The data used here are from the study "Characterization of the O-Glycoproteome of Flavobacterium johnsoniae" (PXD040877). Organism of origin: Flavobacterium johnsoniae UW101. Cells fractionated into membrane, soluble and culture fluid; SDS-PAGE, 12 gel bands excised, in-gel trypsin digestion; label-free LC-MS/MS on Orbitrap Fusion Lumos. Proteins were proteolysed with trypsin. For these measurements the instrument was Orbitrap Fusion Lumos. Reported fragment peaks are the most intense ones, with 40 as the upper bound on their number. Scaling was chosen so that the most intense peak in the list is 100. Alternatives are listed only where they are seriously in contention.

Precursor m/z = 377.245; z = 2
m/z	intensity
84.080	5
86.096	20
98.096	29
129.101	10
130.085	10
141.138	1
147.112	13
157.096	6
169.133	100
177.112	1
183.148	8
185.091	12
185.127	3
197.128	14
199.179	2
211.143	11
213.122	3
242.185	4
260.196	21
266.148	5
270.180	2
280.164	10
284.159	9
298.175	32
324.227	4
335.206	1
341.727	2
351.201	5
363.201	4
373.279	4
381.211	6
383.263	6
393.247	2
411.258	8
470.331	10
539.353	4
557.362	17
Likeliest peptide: (+26)-AVSPLLK
Assignment confidence: 80%
Also possible: none in contention
Peak assignments:
147.112	y1
260.196	y2
373.279	y3
470.331	y4
557.362	y5
197.128	b2
284.159	b3
381.211	b4
129.101	y1-H2O
130.085	y1-NH3
242.185	y2-H2O
539.353	y5-H2O
270.180	y5-H2O++
266.148	b3-H2O
363.201	b4-H2O
169.133	a2
157.096	internal-SP-CO
183.148	internal-PL-CO
185.091	internal-SP
211.143	internal-PL
280.164	internal-SPL-H2O
298.175	internal-SPL
324.227	internal-PLL
411.258	internal-SPLL
84.080	immonium K-NH3
86.096	immonium L/I